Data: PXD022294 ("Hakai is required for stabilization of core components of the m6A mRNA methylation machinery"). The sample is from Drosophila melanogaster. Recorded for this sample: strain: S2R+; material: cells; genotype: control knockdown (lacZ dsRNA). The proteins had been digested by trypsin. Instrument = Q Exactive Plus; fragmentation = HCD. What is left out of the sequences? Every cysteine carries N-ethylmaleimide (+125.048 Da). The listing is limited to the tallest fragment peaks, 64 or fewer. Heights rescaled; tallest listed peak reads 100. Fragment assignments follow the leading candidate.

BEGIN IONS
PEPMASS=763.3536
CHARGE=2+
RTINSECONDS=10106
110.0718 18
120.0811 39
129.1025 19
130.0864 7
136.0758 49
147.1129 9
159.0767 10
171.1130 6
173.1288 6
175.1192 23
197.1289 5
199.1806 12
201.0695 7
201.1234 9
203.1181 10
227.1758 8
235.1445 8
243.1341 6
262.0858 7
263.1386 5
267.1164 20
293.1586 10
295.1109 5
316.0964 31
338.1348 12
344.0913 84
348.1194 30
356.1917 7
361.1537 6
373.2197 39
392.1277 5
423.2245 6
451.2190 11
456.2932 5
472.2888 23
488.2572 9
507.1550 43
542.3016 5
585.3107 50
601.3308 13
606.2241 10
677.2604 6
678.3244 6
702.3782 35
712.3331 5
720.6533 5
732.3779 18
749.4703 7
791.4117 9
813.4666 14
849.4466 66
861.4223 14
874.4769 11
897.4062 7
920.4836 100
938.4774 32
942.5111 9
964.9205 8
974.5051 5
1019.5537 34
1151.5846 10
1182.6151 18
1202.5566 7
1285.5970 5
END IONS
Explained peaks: 120.08 immonium F; 136.08 immonium Y; 171.11 internal-VA; 175.12 y1; 197.13 internal-VP; 235.14 internal-YV-CO; 263.14 internal-YV; 316.10 a2; 344.09 b2; 356.19 y3-NH3; 373.22 y3; 392.13 internal-CY; 472.29 y4; 507.16 b3; 601.33 y5; 606.22 b4; 677.26 b5; 702.38 y6; 849.45 y7; 920.48 y8; 1019.55 y9; 1182.62 y10
Putative peptide: DCYVAFTEVPTR [very strong]
PTMs: only the fixed ones; Elemental formula: C68H100N16O22S; Monoisotopic mass: 1524.6919 Da; Source protein: DNA replication licensing factor Mcm6 (Mcm6, Q9V461); Protein's organism: Drosophila melanogaster; Precursor neutral mass: 1524.693 Da
Another precursor seems to contribute: M(+15.99)FDDQFHM(+15.99)CLEFPAQNR, 3+, precursor 762.65. Ions: 295.11 b2; 488.26 y4; 585.31 y5; 732.38 y6; 861.42 y7; 974.51 y8; 1202.56 y9